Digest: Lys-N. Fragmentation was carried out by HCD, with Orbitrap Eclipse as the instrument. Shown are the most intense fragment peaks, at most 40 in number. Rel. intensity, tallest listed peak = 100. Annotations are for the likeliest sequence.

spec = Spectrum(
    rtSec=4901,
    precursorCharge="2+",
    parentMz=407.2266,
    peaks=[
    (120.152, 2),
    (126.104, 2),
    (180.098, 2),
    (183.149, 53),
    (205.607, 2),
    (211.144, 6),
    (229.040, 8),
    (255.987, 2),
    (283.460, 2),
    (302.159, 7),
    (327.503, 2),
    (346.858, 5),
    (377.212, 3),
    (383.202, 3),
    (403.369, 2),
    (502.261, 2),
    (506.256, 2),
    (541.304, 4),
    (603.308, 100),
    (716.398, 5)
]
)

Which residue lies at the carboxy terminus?
It is threonine (T).

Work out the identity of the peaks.
183.149 a2, 211.144 b2, 302.159 y5^2, 377.212 y3, 383.202 internal-PER, 506.256 y4, 603.308 y5, 716.398 y6

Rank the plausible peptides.
1. PIPERTT | 98%

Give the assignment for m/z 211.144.
m/z 211.144 = b2; the first 2 residues (PI), charge 1+.

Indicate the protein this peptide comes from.
Contactin-1 (CNTN1, Q12860), residues 231 to 237.

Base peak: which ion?
m/z: 603.308 | Ion: y5 | Description: the last 5 residues (PERTT), charge 1+

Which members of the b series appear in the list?
b2.